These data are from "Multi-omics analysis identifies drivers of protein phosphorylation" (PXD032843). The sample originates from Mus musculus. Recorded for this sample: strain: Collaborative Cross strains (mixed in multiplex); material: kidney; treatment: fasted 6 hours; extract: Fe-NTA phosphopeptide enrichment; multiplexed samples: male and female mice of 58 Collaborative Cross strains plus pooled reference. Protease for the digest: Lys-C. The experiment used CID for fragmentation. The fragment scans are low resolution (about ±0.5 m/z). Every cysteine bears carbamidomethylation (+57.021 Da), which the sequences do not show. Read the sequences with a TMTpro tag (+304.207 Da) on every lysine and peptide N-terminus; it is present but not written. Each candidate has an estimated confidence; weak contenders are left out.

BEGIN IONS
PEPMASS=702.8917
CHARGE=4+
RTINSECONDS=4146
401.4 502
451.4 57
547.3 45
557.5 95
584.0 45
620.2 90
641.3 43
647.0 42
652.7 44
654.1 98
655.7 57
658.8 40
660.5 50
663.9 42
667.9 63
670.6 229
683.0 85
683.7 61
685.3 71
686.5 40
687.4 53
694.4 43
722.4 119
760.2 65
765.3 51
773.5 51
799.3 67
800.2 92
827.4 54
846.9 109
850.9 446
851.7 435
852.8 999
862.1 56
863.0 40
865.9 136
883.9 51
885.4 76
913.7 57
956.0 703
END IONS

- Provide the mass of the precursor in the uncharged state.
  With 1.00728 as the proton mass, (m/z − 1.00728) × 4 = 2807.538 Da.

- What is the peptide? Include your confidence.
  IELLPSRPYVPCPT(+79.97)PPRK, probability 0.98

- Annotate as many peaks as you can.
  451.4 -> y1, 401.4 -> y4^2, 800.2 -> y10^2, 547.3 -> b2, 660.5 -> b3, 773.5 -> b4, 557.5 -> b7^2, 865.9 -> b12^2, 722.4 -> y16-98^3, 956.0 -> b14-98^2, 620.2 -> y7^2 or y8-98^2

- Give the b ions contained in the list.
  b2, b3, b4, b7 and b12.

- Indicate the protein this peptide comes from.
  AT-rich interactive domain-containing protein 1A (Arid1a, A2BH40), residues 1861 to 1878.